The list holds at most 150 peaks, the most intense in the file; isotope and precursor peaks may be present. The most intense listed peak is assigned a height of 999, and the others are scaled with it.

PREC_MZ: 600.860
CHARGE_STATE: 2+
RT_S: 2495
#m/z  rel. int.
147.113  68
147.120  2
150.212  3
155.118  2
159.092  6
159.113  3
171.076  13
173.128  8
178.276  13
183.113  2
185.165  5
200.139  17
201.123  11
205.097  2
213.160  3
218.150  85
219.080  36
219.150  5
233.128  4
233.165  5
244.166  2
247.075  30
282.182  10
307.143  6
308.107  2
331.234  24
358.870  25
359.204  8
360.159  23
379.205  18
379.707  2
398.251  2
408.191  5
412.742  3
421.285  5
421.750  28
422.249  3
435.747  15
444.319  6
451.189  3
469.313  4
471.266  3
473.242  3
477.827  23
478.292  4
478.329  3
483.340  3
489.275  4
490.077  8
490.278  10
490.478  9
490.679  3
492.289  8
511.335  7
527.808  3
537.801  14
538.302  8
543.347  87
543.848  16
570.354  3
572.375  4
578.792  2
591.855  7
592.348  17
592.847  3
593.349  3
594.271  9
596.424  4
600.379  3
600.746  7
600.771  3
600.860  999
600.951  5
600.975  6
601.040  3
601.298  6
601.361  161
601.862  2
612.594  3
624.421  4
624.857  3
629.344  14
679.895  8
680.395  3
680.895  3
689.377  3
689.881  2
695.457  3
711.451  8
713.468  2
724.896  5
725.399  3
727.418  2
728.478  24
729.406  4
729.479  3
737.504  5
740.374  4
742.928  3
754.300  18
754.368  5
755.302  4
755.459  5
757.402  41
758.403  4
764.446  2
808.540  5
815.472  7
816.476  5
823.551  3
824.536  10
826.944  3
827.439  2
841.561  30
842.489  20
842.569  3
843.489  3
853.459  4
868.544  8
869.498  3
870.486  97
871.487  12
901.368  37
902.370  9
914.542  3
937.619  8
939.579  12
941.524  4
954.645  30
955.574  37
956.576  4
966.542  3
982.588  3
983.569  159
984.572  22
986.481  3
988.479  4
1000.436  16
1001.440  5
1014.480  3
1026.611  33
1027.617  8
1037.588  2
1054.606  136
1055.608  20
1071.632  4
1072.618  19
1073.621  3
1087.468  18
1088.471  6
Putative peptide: DMLIRQLLAK - near certain, 99%
Calculated mass: 1199.7060 Da
Explained intensity: 76%
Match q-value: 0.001
Neutral mass: 1199.705 Da
Peptide ends: one end was not made by the enzyme
Fragment ions: 600.860: parent++, 983.569: b8, 1054.606: b9, 870.486: b7, 543.347: y9++, 218.150: y2, 147.113: y1, 757.402: b6, 955.574: a8, 219.080: a2, 1026.611: a9, 841.561: y7, 247.075: b2, 954.645: y8, 728.478: y6, 331.234: y3, 477.827: y8++, 360.159: b3, 984.572: b8 iso1, 1055.608: b9 iso1, 842.489: a7, 379.205: b6++, 592.348: parent-NH3++, 200.139: y2-H2O, 543.848: y9++ iso1, 435.747: b7++, 629.344: b5, 871.487: b7 iso1, 201.123: y2-NH3, 824.536: y7-NH3, 711.451: y6-NH3, 492.289: b8++, 1027.617: a9 iso1, 937.619: y8-NH3, 591.855: parent-H2O++, 511.335: int. LIRQ, 444.319: y4, 421.285: y7++, 853.459: b7-NH3, 758.403: b6 iso1, 469.313: y8-NH3++, 572.375: y5, 729.406: a6, 956.576: a8 iso1, 740.374: b6-NH3, 592.847: parent-NH3++ iso1, 478.329: y8++ iso1, 729.479: y6 iso1, 966.542: b8-NH3, 843.489: a7 iso1, 593.349: parent-NH3++ iso2, 842.569: y7 iso1, 527.808: b9++, 473.242: b4, 1037.588: b9-NH3, 398.251: int. IRQ, 379.707: b6++ iso1

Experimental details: Species in the dataset: Homo sapiens and Mus musculus. Conditions of this sample: genotype: JMJD5 wild type. Proteins were subjected to digestion with trypsin. Instrument: Orbitrap Fusion Lumos, HCD.